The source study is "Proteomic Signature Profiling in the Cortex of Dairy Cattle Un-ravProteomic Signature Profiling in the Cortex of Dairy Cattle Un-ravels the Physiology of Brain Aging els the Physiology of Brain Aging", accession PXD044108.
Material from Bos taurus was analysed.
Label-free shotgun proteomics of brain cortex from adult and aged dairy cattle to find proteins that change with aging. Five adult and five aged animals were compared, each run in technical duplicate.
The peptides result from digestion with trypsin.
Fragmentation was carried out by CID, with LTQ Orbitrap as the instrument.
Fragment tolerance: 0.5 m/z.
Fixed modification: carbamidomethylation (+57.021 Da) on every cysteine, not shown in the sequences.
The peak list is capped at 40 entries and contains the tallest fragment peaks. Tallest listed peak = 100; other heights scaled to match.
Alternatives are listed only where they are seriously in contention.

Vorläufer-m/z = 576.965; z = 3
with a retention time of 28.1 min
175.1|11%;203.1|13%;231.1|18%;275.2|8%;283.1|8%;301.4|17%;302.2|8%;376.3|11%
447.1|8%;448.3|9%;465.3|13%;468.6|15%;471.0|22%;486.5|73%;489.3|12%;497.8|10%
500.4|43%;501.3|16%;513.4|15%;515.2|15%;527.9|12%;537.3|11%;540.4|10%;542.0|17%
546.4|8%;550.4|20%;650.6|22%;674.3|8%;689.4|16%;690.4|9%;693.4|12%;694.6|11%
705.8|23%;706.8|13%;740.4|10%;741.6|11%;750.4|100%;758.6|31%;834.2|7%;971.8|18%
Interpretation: TEAQAKEPGKEASTPGK
Confidence: very strong, 99%
Next best: none close
Modified residues: none
Elemental formula: C72H121N21O28
Theoretical neutral mass: 1727.8690 Da
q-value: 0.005
Protein match: Neurofilament heavy polypeptide (NEFH, A0AAA9TL86)
Residues: 1023-1039
Protein's organism: Bos taurus
Assigned peaks: 486.5 -> y10++, 500.4 -> y15+++, 758.6 -> b7, 650.6 -> y13++, 231.1 -> b2, 971.8 -> y10, 301.4 -> y3, 689.4 -> y7, 203.1 -> a2, 489.3 -> y5, 740.4 -> b7-H2O, 690.4 -> y7 iso1